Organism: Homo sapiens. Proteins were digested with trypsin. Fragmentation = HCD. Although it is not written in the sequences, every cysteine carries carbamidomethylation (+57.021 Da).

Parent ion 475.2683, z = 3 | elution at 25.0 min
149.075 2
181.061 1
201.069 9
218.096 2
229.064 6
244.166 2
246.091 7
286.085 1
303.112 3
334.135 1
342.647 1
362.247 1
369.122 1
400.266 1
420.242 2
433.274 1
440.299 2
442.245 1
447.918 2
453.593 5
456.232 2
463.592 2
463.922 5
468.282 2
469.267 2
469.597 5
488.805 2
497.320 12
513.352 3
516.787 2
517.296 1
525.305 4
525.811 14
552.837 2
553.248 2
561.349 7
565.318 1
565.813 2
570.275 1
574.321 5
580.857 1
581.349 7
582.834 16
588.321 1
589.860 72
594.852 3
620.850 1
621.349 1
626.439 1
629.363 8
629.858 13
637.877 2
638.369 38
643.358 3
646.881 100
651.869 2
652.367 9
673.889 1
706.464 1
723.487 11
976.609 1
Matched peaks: y2 +PK = 244.166 | y3 +R = 400.266 | y4 +I = 513.352 | y5 +L = 626.439 | y6 +P = 723.487 | y6++ = 362.247 | y7++ +R = 440.299 | y8++ +N = 497.320 | y9++ +Q = 561.349 | y10++ +G = 589.860 | y11++ +N = 646.881 | b2 +MN = 246.091 | b3 +G = 303.112 | b8++ = 456.232 | y6-NH3 = 706.464 | y8-NH3 = 976.609 | y8-NH3++ = 488.805 | y9-NH3++ = 552.837 | y10-NH3++ = 581.349 | y11-NH3++ = 638.369 | b2-NH3 = 229.064 | b3-NH3 = 286.085 | b6-NH3++ = 342.647 | a2 = 218.096 | parent-H2O+++ = 469.267 | parent-NH3+++ = 469.597
Peptide call: MNGQNRPLIRPK
Confidence in the match: very high, 99%
Other candidates: -
Mods: none; Chemical formula: C60H106N22O16S; Precursor error: -3.3 ppm; Explained intensity: 70%; Neutral mass: 1422.783 Da; Order not shown by the fragments: P11-K12